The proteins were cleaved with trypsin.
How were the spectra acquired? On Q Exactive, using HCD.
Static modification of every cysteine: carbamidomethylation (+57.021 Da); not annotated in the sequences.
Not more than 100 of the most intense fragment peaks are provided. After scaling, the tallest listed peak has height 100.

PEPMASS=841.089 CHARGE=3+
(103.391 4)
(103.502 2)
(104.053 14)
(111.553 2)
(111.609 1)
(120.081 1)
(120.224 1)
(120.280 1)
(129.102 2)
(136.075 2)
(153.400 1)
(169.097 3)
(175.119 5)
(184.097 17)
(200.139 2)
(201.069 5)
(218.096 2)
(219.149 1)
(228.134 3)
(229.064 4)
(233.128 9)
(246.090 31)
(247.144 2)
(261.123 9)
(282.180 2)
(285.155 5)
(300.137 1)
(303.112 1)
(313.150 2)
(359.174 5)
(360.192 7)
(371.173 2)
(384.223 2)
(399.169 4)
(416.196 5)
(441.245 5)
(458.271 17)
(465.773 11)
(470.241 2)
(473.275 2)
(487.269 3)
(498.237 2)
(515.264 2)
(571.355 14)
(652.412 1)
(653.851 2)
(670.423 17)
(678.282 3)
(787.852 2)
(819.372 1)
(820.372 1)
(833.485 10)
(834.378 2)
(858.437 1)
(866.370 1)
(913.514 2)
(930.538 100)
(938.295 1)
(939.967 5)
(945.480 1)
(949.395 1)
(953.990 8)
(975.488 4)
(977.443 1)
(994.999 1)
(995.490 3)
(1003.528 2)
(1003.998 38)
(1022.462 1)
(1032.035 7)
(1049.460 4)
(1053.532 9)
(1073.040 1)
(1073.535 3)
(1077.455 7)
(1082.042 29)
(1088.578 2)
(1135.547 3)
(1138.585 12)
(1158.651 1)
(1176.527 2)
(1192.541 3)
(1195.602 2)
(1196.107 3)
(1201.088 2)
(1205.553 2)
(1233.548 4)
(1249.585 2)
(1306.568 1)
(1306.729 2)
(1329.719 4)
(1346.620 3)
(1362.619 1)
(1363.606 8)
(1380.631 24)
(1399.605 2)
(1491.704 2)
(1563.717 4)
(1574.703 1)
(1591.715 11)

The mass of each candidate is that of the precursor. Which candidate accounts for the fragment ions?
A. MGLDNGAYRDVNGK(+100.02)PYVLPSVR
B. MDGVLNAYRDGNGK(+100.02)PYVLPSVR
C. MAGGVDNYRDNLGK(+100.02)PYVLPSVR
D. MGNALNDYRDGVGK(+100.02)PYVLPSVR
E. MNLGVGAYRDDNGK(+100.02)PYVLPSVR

Answer: E
b and y ions matched to peaks: 14 for A, 14 for B, 14 for C, 13 for D and 24 for E.

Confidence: 90%
Matched peaks:
175.119 → y1
458.271 → y4
571.355 → y5
670.423 → y6
833.485 → y7
930.538 → y8
465.773 → y8^2
1158.651 → y9
1329.719 → y11
858.437 → y14^2
939.967 → y15^2
975.488 → y16^2
1003.998 → y17^2
1053.532 → y18^2
1082.042 → y19^2
1138.585 → y20^2
1195.602 → y21^2
246.090 → b2
359.174 → b3
416.196 → b4
515.264 → b5
1192.541 → b11
1363.606 → b13
1591.715 → b14
441.245 → y4-NH3
652.412 → y6-H2O
913.514 → y8-NH3
994.999 → y17-H2O^2
995.490 → y17-NH3^2
1073.040 → y19-H2O^2
1073.535 → y19-NH3^2
229.064 → b2-NH3
399.169 → b4-NH3
498.237 → b5-NH3
787.852 → b14-NH3^2
218.096 → a2
487.269 → a5
1563.717 → a14
200.139 → NL-CO internal
228.134 → NL internal
233.128 → PY-CO internal
261.123 → PY internal
285.155 → NLG internal
360.192 → PYV internal
384.223 → NLGV internal
473.275 → PYVL internal
104.053 → imm. M
136.075 → imm. Y
1196.107 → y21^2 13C